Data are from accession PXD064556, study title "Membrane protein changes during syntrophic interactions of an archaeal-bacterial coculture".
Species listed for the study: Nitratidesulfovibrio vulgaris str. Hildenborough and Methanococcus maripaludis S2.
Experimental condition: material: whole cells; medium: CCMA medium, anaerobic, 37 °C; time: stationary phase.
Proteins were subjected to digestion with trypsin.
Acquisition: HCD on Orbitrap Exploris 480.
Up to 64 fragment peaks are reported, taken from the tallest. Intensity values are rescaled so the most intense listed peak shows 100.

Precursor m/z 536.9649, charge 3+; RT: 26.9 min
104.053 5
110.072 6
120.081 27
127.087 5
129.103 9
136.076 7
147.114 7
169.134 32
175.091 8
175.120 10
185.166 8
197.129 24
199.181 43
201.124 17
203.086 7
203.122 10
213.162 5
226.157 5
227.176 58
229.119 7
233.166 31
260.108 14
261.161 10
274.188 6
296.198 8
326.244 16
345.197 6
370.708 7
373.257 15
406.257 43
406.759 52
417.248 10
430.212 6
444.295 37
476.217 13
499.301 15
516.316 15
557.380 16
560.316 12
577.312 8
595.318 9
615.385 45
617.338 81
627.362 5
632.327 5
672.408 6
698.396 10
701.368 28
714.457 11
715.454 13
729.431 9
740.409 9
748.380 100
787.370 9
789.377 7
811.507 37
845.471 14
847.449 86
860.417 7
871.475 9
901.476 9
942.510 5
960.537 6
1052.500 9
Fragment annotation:
- y1, 175.120
- y2, 274.188
- y3, 373.257
- y4, 444.295
- y5, 557.380
- y6, 672.408
- y7, 729.431
- y9, 901.476
- b6, 595.318
- b11, 1052.500
- b6-H2O, 577.312
- H immonium, 110.072
Top candidate: IGHSLSLGDGDLAVVR
Conf.: 0.90
Modifications: none
Calculated monoisotopic mass: 1607.8631 Da
Protein match: ApbE family lipoprotein (DVU_1097, Q72D34)
Position in protein: 173-188
Protein's organism: Nitratidesulfovibrio vulgaris
Probable co-eluting peptide: FLPVVVAQAK [z=2] - y1 147.114, b2 261.161, y4 417.248, y5 516.316, y6 615.385, y7 714.457, y8 811.507